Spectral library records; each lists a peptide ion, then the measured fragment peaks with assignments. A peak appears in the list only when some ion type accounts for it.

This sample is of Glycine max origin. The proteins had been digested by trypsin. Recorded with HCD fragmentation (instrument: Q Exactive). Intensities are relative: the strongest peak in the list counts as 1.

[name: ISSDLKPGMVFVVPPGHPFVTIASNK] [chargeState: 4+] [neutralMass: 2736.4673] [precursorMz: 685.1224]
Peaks
197.128,0.038 [int VP]
201.123,0.091 [b2]
219.149,0.087 [int VF-CO]
244.129,0.022 [y2-NH3]
247.144,0.124 [int VF]
261.155,0.044 [y2]
286.121,0.021 [int PGM]
346.212,0.023 [int VFV]
348.187,0.036 [y3]
385.189,0.083 [int PGMV]
389.192,0.131 [int PPGH]
403.181,0.082 [b4]
419.223,0.023 [y4]
557.305,0.040 [y10^2]
633.356,0.022 [y6]
634.342,0.113 [y12^2]
673.862,0.022 [y13-H2O^2]
674.365,0.036 [y13-H2O^2+i]
682.868,1.000 [y13^2]
723.396,0.024 [b7-H2O]
732.403,0.039 [y14^2]
929.473,0.034 [b9]
976.544,0.215 [y9]
1028.541,0.186 [b10]
1170.628,0.034 [y11]
1175.615,0.026 [b11]
1267.675,0.095 [y12]
1364.730,0.172 [y13]
Est. probability: 0.98

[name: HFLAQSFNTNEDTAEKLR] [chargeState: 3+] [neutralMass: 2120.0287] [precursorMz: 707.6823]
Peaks
175.119,0.221 [y1]
200.103,0.154 [int AQ]
207.112,0.055 [int SF-CO]
216.097,0.216 [int QS]
233.164,0.052 [int FL-CO]
235.107,0.043 [int SF]
244.092,0.049 [int NE]
257.139,0.621 [a2]
261.159,0.062 [int FL]
262.118,0.053 [int FN]
285.134,1.000 [b2]
288.202,0.231 [y2]
299.160,0.044 [b5^2]
333.672,0.062 [b6-H2O^2]
359.215,0.156 [y6^2]
380.207,0.288 [b3-H2O]
398.218,0.150 [b3]
416.297,0.210 [y3]
416.728,0.060 [y7^2]
469.255,0.230 [b4]
472.245,0.055 [y8-H2O^2]
514.750,0.065 [b9-H2O^2]
523.757,0.060 [b9^2]
545.340,0.193 [y4]
569.319,0.050 [a5]
588.796,0.131 [y10^2]
597.313,0.457 [b5]
616.377,0.305 [y5]
666.335,0.376 [b6-H2O]
684.345,0.393 [b6]
717.423,0.429 [y6]
803.417,0.041 [a7]
813.401,0.054 [b7-H2O]
814.440,0.065 [y7-H2O]
831.413,0.195 [b7]
832.451,0.635 [y7]
862.413,0.174 [y15^2]
918.957,0.072 [y16^2]
943.483,0.194 [y8-H2O]
945.456,0.178 [b8]
961.493,0.488 [y8]
992.489,0.076 [y17^2]
1046.501,0.074 [b9]
1058.508,0.205 [y9-NH3]
1075.536,0.460 [y9]
1159.562,0.068 [y10-NH3]
1176.579,0.259 [y10]
1273.598,0.162 [y11-NH3]
1290.627,0.181 [y11]
1524.723,0.079 [y13]
Est. probability: 0.99

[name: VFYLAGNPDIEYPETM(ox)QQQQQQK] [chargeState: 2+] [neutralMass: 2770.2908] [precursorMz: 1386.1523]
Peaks
213.087,0.082 [int PD]
247.144,0.174 [b2]
277.154,0.087 [int YL]
311.138,0.121 [int FY]
326.171,0.093 [int PDI]
348.191,0.082 [int YLA]
410.206,0.405 [b3]
523.291,0.085 [b4]
566.336,0.088 [a5]
594.328,0.081 [b5]
618.276,0.086 [int PDIEY]
651.345,0.075 [b6]
748.364,0.139 [b7-NH3]
765.391,0.166 [b7]
787.403,0.091 [y6]
915.459,0.093 [y7]
960.448,0.081 [b9-NH3]
1003.957,0.113 [y16^2]
1062.496,0.080 [y8]
1325.640,0.538 [y11-CH4SO]
1389.639,1.000 [y11]
1488.706,0.261 [y12-CH4SO]
1552.704,0.353 [y12]
1681.742,0.103 [y13]
1942.904,0.434 [y16-CH4SO]
2006.906,0.453 [y16]
2177.973,0.151 [y18]
Est. probability: 0.99